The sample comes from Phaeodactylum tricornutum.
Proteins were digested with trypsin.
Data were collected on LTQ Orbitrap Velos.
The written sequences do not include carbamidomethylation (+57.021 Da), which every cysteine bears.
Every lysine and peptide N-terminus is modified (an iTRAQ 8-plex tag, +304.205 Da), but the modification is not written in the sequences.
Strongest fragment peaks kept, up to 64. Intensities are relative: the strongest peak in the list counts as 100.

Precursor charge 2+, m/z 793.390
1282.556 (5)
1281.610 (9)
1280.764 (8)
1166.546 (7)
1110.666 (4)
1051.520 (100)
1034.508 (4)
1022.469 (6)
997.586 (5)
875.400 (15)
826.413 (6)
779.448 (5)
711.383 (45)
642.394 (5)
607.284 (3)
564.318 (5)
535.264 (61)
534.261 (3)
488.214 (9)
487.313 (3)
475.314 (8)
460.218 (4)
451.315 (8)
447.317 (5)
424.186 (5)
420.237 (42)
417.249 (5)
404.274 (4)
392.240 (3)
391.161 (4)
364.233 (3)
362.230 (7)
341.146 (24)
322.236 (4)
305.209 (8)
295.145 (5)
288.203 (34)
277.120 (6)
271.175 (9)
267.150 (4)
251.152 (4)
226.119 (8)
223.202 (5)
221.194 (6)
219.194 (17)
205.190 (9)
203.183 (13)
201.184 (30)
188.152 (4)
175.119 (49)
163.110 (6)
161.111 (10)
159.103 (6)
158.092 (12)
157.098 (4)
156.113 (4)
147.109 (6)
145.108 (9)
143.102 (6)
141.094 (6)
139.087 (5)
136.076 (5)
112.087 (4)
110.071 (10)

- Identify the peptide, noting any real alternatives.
  DDPQDFFELR
Est. probability: 99%

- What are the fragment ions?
    1051.520 y8
  535.264 b2
  175.119 y1
  711.383 y5
  420.237 b1
  288.203 y2
  341.146 int. DPQ
  875.400 b5
  158.092 y1-NH3
  488.214 int. PQDF
  271.175 y2-NH3
  226.119 int. PQ
  1166.546 y9
  277.120 int. FE
  1022.469 b6
  826.413 y6
  295.145 int. FF
  424.186 int. FFE
  564.318 y4
  417.249 y3
  1034.508 y8-NH3
  391.161 int. QDF
  112.087 R-NH3 immonium
  267.150 int. FF-CO
  392.240 a1

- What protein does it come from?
  Uncharacterized protein (PTTT1_LOCUS14330, A0A8J9T2I3), residues 69 to 78.

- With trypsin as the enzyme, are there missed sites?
  Zero missed sites.